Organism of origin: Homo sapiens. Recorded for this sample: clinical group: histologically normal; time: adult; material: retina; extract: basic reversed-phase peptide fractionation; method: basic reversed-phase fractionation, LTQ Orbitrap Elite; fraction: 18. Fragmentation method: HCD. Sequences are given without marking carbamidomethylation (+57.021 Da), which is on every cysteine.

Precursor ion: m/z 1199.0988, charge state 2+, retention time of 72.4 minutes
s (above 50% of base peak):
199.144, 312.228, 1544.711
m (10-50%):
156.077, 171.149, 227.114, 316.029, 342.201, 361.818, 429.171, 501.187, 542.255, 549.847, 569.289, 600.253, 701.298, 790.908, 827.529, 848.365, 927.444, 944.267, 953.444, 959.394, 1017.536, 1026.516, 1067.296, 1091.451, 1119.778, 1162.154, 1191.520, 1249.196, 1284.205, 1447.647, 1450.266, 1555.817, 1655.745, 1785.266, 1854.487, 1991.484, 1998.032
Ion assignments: 199.14 is b2; 312.23 is b3; 1544.71 is y14; 501.19 is y4; 701.30 is y6; 227.11 is y2; 156.08 is y1; 959.39 is y8-17; 171.15 is a2; 569.29 is internal PGTVVD; 600.25 is y5; 342.20 is internal IID; 429.17 is internal DANQ; 1447.65 is y13; 1091.45 is y9; 1655.75 is y15-17; 848.37 is y7
Best candidate: VVIIDANQPGTVVDQFTVCNAH
Estimated probability: 99%
Alternatives: none
Monoisotopic mass: 2396.1794 Da
Error: +1.5 ppm
Share of listed intensity explained: 62%
From protein: C-Jun-amino-terminal kinase-interacting protein 3 (MAPK8IP3, Q9UPT6)
Taxon: Homo sapiens
Precursor neutral mass: 2396.183 Da
Residues whose order the peaks leave open: I4-Q8, G10-V13, D14-Q15, C19-N20